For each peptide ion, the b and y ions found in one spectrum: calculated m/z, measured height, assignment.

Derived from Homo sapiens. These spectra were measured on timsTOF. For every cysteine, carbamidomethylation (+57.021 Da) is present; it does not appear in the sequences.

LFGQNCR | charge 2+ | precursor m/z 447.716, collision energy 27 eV
261.160 = 26% b2,
335.150 = 11% y2,
449.193 = 35% y3,
560.283 = 11% b5,
577.251 = 16% y4,
634.273 = 100% y5,
720.313 = 10% b6,
781.341 = 70% y6

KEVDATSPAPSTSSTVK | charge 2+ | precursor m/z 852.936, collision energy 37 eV
357.213 = 67% b3,
644.325 = 82% b6,
731.357 = 94% b7,
806.425 = 47% y8,
828.410 = 57% b8,
899.447 = 71% b9,
1061.547 = 100% y11

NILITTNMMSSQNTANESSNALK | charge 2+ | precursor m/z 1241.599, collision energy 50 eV
341.218 = 55% b3,
445.277 = 76% y4,
454.302 = 87% b4,
555.350 = 81% b5,
619.341 = 67% y6,
656.398 = 96% b6,
748.384 = 27% y7,
862.427 = 63% y8,
901.481 = 100% b8,
1032.522 = 67% b9,
1206.586 = 55% b11,
1276.613 = 33% y12,
1450.677 = 71% y14,
1581.717 = 52% y15